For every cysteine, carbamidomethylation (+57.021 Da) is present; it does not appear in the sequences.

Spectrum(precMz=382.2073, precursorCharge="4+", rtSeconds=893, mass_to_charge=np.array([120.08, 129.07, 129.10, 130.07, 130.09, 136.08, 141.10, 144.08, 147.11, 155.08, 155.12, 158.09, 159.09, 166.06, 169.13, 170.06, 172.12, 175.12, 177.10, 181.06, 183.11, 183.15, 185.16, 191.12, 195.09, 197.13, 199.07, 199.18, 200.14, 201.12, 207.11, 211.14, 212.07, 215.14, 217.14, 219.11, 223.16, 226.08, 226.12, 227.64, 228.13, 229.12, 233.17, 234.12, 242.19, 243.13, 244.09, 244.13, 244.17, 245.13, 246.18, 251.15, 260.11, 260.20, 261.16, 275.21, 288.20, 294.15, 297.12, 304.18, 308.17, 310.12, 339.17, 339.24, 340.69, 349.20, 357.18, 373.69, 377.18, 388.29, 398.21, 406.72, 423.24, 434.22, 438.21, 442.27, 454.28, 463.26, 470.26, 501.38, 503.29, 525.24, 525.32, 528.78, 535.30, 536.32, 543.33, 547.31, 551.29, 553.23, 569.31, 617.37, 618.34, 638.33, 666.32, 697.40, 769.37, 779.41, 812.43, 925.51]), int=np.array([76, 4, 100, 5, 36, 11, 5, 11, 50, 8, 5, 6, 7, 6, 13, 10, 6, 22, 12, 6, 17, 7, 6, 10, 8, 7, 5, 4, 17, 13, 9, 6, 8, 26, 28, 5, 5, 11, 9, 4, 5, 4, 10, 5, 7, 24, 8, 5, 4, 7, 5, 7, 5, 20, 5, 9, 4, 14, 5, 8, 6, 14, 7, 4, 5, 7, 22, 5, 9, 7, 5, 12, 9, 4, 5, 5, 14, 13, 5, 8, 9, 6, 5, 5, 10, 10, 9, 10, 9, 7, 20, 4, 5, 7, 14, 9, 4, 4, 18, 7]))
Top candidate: LENLMLDKDGHIK, 99%
Formula: C66H112N18O21S | Mass error: +2.0 ppm | Cleavages seen: 10 of 12
Identified fragments:
129.10  y1-H2O
147.11  y1
130.09  y1-NH3
215.14  a2
243.13  b2
357.18  b3
260.20  y2
569.31  y5
812.43  y7
310.12  int(DGH)
454.28  y4
463.26  y8++
406.72  y7++
551.29  y5-H2O
697.40  y6
349.20  y6++
242.19  y2-H2O
339.17  b3-H2O
925.51  y8
308.17  int(GHI)
470.26  b4
528.78  y9++
398.21  y7-NH3++
438.21  int(KDGH)
442.27  a4
340.69  y6-NH3++
227.64  y4++

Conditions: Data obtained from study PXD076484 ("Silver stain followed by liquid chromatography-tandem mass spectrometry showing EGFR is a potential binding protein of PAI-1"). The sample derives from Homo sapiens. Sample conditions: strain: Panc-1; material: pancreatic ductal adenocarcinoma cells; treatment: pull-down with bait Flag-PAI-1; extract: anti-Flag immunoprecipitate. Proteins were digested with trypsin. Fragmentation was carried out by HCD, with Q Exactive Plus as the instrument.